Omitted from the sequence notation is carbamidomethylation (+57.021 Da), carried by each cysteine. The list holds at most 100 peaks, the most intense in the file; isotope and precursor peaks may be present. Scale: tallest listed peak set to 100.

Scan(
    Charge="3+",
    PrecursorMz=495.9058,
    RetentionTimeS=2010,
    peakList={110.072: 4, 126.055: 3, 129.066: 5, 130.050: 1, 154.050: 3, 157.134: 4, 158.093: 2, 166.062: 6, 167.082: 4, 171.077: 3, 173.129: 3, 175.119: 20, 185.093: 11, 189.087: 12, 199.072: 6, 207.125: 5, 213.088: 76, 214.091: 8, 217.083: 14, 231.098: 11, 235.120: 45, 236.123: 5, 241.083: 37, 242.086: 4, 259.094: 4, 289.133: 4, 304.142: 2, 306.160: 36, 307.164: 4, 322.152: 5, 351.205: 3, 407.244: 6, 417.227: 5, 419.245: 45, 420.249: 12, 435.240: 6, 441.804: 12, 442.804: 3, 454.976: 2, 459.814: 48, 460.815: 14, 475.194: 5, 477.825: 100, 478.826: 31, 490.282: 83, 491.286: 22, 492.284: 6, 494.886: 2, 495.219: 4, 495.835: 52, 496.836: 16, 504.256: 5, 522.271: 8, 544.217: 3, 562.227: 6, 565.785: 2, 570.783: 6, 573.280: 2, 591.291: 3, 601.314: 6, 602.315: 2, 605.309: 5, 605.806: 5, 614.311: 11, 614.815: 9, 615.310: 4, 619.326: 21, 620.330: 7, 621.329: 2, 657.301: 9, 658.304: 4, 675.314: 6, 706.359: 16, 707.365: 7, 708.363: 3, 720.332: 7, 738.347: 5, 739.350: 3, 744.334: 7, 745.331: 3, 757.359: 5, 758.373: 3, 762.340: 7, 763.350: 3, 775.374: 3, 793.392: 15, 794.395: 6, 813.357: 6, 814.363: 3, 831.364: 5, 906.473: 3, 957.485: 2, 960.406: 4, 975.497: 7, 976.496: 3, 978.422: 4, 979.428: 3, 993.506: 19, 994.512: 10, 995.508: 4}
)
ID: (ac)-SEPHSLSSEALMR (secure)
Mods: acetylation on the N-terminus; Molecular formula: C61H100N18O23S; Intensity explained: 54%; Neutral mass: 1484.696 Da; Order not fixed by the main ion series: none
Fragment annotation: imm. H = 110.072; b1 = 130.050; y1-NH3 = 158.093; y1 = 175.119; int(SE-CO) = 189.087; int(SE-H2O) = 199.072; int(PH-CO) = 207.125; int(SE) = 217.083; a2 = 231.098; int(PH) = 235.120; int(PH) 13C = 236.123; b2-H2O = 241.083; b2-H2O 13C = 242.086; b2 = 259.094; y2-NH3 = 289.133; int(PHS-H2O) = 304.142; y2 = 306.160; y2 13C = 307.164; int(PHS) = 322.152; y3 = 419.245; y3 13C = 420.249; int(PHSL) = 435.240; b4-H2O = 475.194; y4 = 490.282; y4 13C = 491.286; y4 13C2 = 492.284; int(PHSLS) = 522.271; b5-H2O = 562.227; y10 2+ = 565.785; y5-H2O = 601.314; y5-H2O 13C = 602.315; y11-H2O 2+ = 605.309; y11-NH3 2+ = 605.806; y11 2+ = 614.311; y11 2+ 13C = 614.815; y5 = 619.326; y5 13C = 620.330; y5 13C2 = 621.329; b6-H2O = 675.314; y6 = 706.359; y6 13C = 707.365; y6 13C2 = 708.363; b7-H2O = 762.340; b7-H2O 13C = 763.350; y7-H2O = 775.374; y7 = 793.392; y7 13C = 794.395; y8 = 906.473; y9-H2O = 975.497; y9-H2O 13C = 976.496; b9-H2O = 978.422; b9-H2O 13C = 979.428; y9 = 993.506; y9 13C = 994.512; y9 13C2 = 995.508

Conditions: The origin of the sample is Homo sapiens. The proteins had been digested by trypsin. Fragmentation was done with HCD.